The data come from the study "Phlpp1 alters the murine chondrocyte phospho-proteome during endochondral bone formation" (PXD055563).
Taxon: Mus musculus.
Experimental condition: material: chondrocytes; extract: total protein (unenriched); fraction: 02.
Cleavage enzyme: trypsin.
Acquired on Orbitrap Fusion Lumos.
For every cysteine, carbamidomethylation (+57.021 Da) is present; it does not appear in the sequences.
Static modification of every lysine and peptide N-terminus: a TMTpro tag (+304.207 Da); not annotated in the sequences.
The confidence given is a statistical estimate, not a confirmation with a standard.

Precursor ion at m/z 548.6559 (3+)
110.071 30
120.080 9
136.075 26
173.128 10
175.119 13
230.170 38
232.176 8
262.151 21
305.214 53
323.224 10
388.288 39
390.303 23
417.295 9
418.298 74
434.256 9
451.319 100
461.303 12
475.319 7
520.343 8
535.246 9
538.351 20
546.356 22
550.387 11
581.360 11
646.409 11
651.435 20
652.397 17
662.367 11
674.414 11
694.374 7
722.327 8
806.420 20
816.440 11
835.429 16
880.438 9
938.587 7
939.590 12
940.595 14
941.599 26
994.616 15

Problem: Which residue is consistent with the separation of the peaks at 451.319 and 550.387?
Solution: Peak-to-peak difference 99.068; matches valine (V), residue mass 99.068.

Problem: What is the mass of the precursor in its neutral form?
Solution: 1642.946 Da; that is (m/z − 1.00728) times 3.

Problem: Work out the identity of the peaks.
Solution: 451.319 y1, 550.387 y2, 651.435 y3, 418.298 b1, 694.374 b3, 880.438 b5, 816.440 b5-CH4SO, 390.303 a1, 305.214 tag ion

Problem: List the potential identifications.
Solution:
* LEM[Oxidation]EGITVK	0.99

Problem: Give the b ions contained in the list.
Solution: b1, b3 and b5.

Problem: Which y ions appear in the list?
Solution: y1, y2 and y3.